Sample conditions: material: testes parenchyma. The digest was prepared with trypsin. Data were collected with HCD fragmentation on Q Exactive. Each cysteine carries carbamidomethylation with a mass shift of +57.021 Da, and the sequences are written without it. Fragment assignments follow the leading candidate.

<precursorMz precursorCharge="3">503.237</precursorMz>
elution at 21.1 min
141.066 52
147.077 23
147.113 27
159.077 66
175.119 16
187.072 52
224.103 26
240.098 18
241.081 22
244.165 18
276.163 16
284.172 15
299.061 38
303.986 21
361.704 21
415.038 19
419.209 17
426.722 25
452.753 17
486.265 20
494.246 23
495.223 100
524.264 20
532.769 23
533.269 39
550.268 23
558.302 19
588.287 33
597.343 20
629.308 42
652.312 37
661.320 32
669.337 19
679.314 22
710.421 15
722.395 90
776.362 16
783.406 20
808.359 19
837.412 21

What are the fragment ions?
147.113 is y1, 284.172 is y2, 710.421 is y6, 452.753 is y8^2, 532.769 is y9^2, 661.320 is y11^2, 187.072 is b2, 588.287 is y10-NH3^2, 652.312 is y11-H2O^2, 159.077 is a2

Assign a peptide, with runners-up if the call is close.
GEEQCGHLIEAHK
Assignment confidence: 99%

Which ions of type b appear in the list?
b2.